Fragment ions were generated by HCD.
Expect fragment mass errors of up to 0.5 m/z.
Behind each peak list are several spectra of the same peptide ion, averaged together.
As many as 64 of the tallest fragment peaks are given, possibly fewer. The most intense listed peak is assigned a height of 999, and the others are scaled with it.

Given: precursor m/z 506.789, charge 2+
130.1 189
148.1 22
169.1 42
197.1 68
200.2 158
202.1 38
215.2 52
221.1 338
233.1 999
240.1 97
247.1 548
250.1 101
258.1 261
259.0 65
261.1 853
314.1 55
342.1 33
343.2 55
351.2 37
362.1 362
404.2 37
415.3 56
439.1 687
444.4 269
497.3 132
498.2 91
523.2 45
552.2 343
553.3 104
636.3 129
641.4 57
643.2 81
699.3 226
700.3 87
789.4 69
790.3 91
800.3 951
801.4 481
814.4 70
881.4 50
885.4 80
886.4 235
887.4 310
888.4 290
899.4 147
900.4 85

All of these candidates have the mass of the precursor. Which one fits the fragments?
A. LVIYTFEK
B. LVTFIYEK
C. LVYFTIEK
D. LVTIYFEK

LVTFIYEK, listed as B. b and y ions that find a matching peak: 2 for A, 6 for B, 3 for C and 4 for D.

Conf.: 99%
Fragment matches:
- y6, 800.3
- y3, 439.1
- y6 isotope, 801.4
- y4, 552.2
- y2-H2O, 258.1
- y5, 699.3
- y1-NH3, 130.1
- y7, 899.4
- y4 isotope, 553.3
- y5 isotope, 700.3
- y7 isotope, 900.4
- b3, 314.1
- y7-H2O, 881.4